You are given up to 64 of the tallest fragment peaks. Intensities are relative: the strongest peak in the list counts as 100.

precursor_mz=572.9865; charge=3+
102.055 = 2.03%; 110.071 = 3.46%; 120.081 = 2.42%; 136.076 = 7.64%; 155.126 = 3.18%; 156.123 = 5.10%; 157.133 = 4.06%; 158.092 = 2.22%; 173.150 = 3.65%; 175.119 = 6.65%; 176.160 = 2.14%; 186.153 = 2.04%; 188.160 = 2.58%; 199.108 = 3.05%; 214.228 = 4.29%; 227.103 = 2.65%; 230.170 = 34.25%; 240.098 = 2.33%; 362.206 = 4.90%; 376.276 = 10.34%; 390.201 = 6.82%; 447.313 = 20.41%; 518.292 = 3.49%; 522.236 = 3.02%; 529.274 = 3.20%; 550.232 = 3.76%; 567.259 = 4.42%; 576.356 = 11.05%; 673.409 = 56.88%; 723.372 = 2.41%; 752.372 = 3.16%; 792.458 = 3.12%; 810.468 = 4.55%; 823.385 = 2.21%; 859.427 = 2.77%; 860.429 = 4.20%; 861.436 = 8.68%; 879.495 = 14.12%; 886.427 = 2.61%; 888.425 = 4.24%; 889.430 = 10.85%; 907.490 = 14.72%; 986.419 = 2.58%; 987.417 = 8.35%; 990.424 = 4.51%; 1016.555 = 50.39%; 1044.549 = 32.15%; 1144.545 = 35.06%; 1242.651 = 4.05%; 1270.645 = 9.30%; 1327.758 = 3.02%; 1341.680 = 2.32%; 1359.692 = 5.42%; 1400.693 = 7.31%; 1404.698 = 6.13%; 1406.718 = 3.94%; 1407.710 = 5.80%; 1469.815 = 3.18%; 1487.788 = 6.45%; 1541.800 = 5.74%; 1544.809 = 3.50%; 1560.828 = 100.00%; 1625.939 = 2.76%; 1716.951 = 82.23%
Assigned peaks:
| m/z | ion |
|---|---|
| 376.28 | y(1) |
| 447.31 | y(2) |
| 576.36 | y(3) |
| 673.41 | y(4) |
| 810.47 | y(5) |
| 1327.76 | y(7) |
| 390.20 | b(1) |
| 550.23 | b(2) |
| 907.49 | b(3) |
| 1044.55 | b(4) |
| 1270.65 | b(6) |
| 1341.68 | b(7) |
| 792.46 | y(5)-H2O |
| 362.21 | a(1) |
| 522.24 | a(2) |
| 879.50 | a(3) |
| 1016.56 | a(4) |
| 1242.65 | a(6) |
| 1716.95 | p |
| 102.06 | Imm-E |
| 110.07 | Imm-H |
| 230.17 | tag ion |
Putative peptide: [TMT6plex]-C[Carbamidomethyl]C[Carbamidomethyl]K[TMT6plex]HPEAK[TMT6plex]
Est. probability: 0.99
Other possibilities: none
Modifications: a TMT 6/10/11-plex tag on the N-terminus, carbamidomethylation on C1, carbamidomethylation on C2, a TMT 6/10/11-plex tag on K3 and a TMT 6/10/11-plex tag on K8
Monoisotopic mass: 1715.9420 Da
Precursor error: -2.5 ppm
Explained intensity: 55%
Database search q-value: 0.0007
Species: Homo sapiens
Neutral mass: 1715.938 Da

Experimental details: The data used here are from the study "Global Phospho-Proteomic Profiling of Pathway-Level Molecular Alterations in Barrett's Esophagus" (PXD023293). Source species: Homo sapiens. Conditions of this sample: material: esophageal biopsy; multiplexed: Barrett's esophagus, paired adjacent normal and non-Barrett's control biopsies. Enzyme used for proteolysis: trypsin. Which instrument? Q Exactive HF-X. The software merged each recognised isotope cluster into one peak at charge 1.